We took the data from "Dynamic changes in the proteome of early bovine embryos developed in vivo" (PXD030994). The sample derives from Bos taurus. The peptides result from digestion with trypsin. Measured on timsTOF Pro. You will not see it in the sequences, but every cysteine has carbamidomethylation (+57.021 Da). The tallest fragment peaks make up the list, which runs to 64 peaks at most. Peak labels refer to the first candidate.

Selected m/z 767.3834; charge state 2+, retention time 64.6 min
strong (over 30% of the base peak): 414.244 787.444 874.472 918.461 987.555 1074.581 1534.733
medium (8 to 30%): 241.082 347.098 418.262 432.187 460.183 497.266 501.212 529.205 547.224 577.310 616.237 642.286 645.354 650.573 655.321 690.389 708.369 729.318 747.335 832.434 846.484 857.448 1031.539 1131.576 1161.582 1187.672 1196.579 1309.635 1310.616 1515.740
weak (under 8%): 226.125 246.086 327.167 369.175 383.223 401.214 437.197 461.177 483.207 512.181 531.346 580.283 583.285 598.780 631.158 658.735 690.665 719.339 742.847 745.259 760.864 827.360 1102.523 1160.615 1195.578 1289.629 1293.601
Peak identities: 414.244 y4, 577.310 y5 +Y, 690.389 y6 +I, 787.444 y7 +P, 874.472 y8 +S, 987.555 y9 +L, 1074.581 y10 +S, 1187.672 y11 +L, 347.098 b3 +CAD, 460.183 b4 +L, 747.335 b7 +SLS, 857.448 y8-NH3, 529.205 b5-H2O, 642.286 b6-H2O, 729.318 b7-H2O, 1102.523 b10-H2O, 432.187 a4, 719.339 a7
Top hit: CADLSLSPIYPAAR 99%
Mods: only the fixed ones | Elemental formula: C67H108N18O21S | Cleavages seen: 8 of 13 | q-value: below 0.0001 | Taxon: Bos taurus | Observed mass: 1532.752 Da